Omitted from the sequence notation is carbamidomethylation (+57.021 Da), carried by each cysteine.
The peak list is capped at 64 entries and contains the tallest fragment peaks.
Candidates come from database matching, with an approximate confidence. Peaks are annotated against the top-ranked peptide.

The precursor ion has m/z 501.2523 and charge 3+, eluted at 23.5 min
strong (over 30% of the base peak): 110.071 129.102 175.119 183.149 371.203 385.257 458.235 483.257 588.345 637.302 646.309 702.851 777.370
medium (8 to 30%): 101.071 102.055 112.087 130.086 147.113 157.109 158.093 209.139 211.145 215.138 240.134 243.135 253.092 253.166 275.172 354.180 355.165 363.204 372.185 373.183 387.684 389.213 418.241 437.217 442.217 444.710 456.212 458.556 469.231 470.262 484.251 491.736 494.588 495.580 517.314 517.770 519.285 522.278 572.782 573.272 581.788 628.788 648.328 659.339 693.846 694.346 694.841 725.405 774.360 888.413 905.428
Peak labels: 147.113 y1 +K; 519.285 y4 +ERS; 648.328 y5 +E; 777.370 y6 +E; 905.428 y7 +Q; 581.788 y9^2 +EK; 646.309 y10^2 +E; 702.851 y11^2 +L; 211.145 b2 +PL; 469.231 b4 +EE; 129.102 y1-H2O; 130.086 y1-NH3; 888.413 y7-NH3; 444.710 y7-NH3^2; 572.782 y9-H2O^2; 573.272 y9-NH3^2; 637.302 y10-H2O^2; 693.846 y11-H2O^2; 694.346 y11-NH3^2; 183.149 a2; 495.580 precursor-NH3^3; 373.183 ERS internal; 101.071 imm. Q; 102.055 imm. E; 112.087 imm. R-NH3; 694.841 y11-NH3^2 M+1
Proposed sequence: PLEEKQEEERSK
Reliability: 99%
Alternative assignments: none close
Modifications: none
Backbone bonds with an ion: 9 of 11
Neutral mass: 1500.735 Da
Residues the ladder does not order: E9-S11

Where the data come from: Sampled organism(s): Homo sapiens. The sample: material: cell line; strain: TYKNUCP. The protease used was trypsin. These are HCD spectra.